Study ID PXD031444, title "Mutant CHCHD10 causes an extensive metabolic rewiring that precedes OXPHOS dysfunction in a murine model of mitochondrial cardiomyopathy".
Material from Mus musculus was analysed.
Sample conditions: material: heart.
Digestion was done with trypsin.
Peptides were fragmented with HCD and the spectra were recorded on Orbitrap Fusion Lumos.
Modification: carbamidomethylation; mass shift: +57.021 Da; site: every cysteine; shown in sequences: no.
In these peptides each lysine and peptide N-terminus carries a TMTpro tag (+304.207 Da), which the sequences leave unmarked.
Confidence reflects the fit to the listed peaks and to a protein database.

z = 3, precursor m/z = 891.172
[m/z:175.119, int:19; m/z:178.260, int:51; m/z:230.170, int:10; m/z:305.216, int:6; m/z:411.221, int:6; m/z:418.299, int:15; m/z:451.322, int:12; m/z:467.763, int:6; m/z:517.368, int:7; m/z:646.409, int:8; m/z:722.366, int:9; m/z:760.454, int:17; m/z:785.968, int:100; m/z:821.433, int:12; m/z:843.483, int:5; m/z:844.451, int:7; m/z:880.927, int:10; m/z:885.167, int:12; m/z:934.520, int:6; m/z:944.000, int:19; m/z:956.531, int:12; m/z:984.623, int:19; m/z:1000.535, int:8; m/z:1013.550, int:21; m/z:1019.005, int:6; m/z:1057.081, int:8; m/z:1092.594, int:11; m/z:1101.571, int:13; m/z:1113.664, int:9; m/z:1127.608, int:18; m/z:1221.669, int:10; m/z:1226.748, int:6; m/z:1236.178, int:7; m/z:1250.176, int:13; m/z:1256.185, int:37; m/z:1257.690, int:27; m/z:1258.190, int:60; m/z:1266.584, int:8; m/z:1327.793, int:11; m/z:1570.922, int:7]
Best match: IVENPEDSRTLEAQIIALTVR (secure, 99%)
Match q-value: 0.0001 | Measured neutral mass: 2670.494 Da
Fragment annotation:
- 175.119: y1+
- 305.216: whole tag
- 418.299: b1+
- 517.368: b2+
- 646.409: b3+
- 760.454: b4+
- 785.968: y14++
- 843.483: y15++
- 844.451: b12++
- 885.167: precursor-H2O+++
- 944.000: b14++
- 956.531: y17++
- 984.623: y9+
- 1000.535: b15++
- 1013.550: y18++
- 1057.081: b16++
- 1092.594: b17++
- 1101.571: b7+
- 1113.664: y10+
- 1127.608: y20++
- 1226.748: y11+
- 1327.793: y12+
- 1570.922: y14+